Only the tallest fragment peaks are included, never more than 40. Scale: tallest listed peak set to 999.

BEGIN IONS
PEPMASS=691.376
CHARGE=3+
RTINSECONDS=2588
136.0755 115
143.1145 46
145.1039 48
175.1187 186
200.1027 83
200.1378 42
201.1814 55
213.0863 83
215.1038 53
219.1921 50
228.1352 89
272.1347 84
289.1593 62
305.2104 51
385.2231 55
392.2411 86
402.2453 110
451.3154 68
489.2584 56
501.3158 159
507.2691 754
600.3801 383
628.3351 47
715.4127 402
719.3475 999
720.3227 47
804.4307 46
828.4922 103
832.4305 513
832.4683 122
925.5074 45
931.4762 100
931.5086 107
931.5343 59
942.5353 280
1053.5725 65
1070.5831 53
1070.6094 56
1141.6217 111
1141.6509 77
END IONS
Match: [+304.2054]-SDPDLVAQNIDVVLNR (99%)
Molecular formula: C82[13C]7H150N25[15N]O30
Share of listed intensity explained: 84%
Cleavages seen: 14 of 15
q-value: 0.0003
From protein: Nuclear RNA export factor 1 (NXF1, A0ABI8A8Q9)
Residues the ladder does not order: P3-D4
Annotation: 175.1187 y1 +R | 289.1593 y2 +N | 402.2453 y3 +L | 501.3158 y4 +V | 600.3801 y5 +V | 715.4127 y6 +D | 828.4922 y7 +I | 942.5353 y8 +N | 1070.5831 y9 +Q | 1141.6217 y10 +A | 392.2411 b1 +[+304.2054]-S | 507.2691 b2 +D | 719.3475 b4 +PD | 832.4305 b5 +L | 931.5086 b6 +V | 272.1347 y2-NH3 | 385.2231 y3-NH3 | 925.5074 y8-NH3 | 1053.5725 y9-NH3 | 489.2584 b2-H2O | 200.1027 internal-AQ | 200.1378 internal-NI-CO | 213.0863 internal-DP | 215.1038 internal-DV | 228.1352 internal-NI | 305.2104 cleaved tag

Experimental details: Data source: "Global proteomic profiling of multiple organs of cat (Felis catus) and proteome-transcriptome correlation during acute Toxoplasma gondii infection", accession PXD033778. The sample material stems from Felis catus. Conditions of this sample: time: 7 days post-infection. Protein digestion was performed with trypsin. Recorded on TripleTOF 5600.